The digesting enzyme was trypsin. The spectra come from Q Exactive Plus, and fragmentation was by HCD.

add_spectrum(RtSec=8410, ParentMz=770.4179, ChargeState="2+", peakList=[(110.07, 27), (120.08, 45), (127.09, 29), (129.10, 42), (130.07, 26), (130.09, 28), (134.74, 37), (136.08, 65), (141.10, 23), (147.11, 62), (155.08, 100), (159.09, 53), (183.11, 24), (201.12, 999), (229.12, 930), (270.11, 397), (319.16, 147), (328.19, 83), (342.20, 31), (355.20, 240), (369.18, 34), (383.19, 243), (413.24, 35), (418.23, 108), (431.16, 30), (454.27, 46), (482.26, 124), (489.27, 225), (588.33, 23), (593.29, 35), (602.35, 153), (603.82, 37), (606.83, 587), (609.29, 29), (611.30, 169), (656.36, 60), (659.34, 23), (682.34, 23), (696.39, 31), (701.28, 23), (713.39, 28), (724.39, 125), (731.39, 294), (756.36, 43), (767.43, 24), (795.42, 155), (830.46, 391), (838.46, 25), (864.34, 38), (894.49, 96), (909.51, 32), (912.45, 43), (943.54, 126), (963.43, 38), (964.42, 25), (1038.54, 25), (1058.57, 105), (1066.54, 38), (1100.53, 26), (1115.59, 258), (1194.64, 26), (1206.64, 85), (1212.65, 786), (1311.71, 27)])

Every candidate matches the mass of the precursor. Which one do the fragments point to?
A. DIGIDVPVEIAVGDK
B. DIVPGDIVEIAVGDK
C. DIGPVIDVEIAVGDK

The answer is B.

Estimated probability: 0.99
Fragment matches: 127.09 -> int. PG-CO, 129.10 -> y1-H2O+, 130.09 -> y1-NH3+, 147.11 -> y1+, 155.08 -> int. PG, 201.12 -> a2+, 229.12 -> b2+, 270.11 -> int. PGD, 319.16 -> y3+, 328.19 -> b3+, 342.20 -> int. IVE, 369.18 -> int. VPGD, 383.19 -> int. PGDI, 413.24 -> int. VEIA, 418.23 -> y4+, 454.27 -> a5+, 482.26 -> b5+, 489.27 -> y5+, 602.35 -> y6+, 606.83 -> y12++, 611.30 -> int. PGDIVE, 656.36 -> y13++, 713.39 -> y7-H2O+, 731.39 -> y7+, 830.46 -> y8+, 943.54 -> y9+, 1058.57 -> y10+, 1115.59 -> y11+, 1194.64 -> y12-H2O+, 1212.65 -> y12+, 1311.71 -> y13+